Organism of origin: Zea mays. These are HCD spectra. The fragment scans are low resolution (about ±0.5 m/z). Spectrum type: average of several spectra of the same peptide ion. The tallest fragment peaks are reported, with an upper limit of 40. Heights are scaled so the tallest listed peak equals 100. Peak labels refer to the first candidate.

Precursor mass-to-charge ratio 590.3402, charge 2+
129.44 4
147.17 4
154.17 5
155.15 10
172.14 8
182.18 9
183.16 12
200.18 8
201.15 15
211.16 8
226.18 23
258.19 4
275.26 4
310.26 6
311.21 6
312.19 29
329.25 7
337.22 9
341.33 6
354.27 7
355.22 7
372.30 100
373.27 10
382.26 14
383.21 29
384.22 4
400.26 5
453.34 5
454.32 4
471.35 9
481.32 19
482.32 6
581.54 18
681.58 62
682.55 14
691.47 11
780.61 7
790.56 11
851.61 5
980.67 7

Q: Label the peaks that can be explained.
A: 147.17 = y1+, 275.26 = y2+, 372.30 = y3+, 471.35 = y4+, 681.58 = y6+, 341.33 = y6++, 780.61 = y7+, 851.61 = y8+, 980.67 = y9+, 200.18 = b2+, 329.25 = b3+, 400.26 = b4+, 258.19 = y2-NH3+, 354.27 = y3-H2O+, 355.22 = y3-NH3+, 453.34 = y4-H2O+, 182.18 = b2-H2O+, 183.16 = b2-NH3+, 311.21 = b3-H2O+, 312.19 = b3-NH3+, 382.26 = b4-H2O+, 383.21 = b4-NH3+, 481.32 = b5-H2O+, 691.47 = b7-H2O+, 790.56 = b8-H2O+, 172.14 = a2+, 581.54 = precursor-H2O++, 373.27 = y3+ isotope, 384.22 = b4-NH3+ isotope, 682.55 = y6+ isotope

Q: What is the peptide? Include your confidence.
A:
  QAEAVPLVPQK - confident